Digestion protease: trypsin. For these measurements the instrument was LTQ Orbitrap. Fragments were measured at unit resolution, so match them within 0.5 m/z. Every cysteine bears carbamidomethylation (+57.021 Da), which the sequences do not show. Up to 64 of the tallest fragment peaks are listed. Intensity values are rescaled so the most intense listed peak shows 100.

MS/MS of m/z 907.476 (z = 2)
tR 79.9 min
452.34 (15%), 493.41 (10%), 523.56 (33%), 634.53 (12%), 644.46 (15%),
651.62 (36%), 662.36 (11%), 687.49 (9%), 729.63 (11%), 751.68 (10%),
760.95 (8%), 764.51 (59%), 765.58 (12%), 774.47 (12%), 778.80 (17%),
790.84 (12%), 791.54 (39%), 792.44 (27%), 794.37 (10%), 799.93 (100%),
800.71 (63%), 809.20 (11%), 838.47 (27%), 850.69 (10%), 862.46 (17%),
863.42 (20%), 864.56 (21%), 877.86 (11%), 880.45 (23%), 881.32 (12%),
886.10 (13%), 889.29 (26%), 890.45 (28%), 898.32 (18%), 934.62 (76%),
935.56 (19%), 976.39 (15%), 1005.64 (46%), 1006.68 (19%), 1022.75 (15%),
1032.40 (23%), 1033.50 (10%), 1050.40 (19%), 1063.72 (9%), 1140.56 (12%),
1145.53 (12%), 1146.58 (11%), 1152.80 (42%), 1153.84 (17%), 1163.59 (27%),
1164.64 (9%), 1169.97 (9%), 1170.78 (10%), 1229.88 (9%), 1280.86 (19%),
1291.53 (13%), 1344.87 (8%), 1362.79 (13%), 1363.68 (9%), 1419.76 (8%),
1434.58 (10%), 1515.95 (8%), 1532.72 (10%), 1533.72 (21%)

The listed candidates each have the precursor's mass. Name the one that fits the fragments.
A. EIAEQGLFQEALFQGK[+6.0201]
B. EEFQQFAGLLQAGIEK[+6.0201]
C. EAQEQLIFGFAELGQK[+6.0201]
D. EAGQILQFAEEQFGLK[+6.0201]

Answer: B (EEFQQFAGLLQAGIEK[+6.0201]). b and y ions matched in the spectrum: 1 for A, 19 for B, 4 for C and 2 for D.

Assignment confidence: 99%
Identified fragments: 934.62 is y9, 764.51 is y7, 1005.64 is y10, 1152.80 is y11, 791.54 is b6-H2O, 651.62 is y6, 523.56 is y5, 1163.59 is b10, 880.45 is b7, 1032.40 is b9-H2O, 863.42 is b7-NH3, 1050.40 is b9, 1006.68 is y10 iso1, 935.56 is y9 iso1, 1280.86 is y12, 862.46 is b7-H2O, 1153.84 is y11 iso1, 452.34 is y4, 644.46 is b5-H2O, 1291.53 is b11, 1362.79 is b12, 1145.53 is b10-H2O, 765.58 is y7 iso1, 881.32 is b7 iso1, 809.20 is b6, 662.36 is b5, 1532.72 is b14, 1363.68 is b12 iso1, 1164.64 is b10 iso1, 1419.76 is b13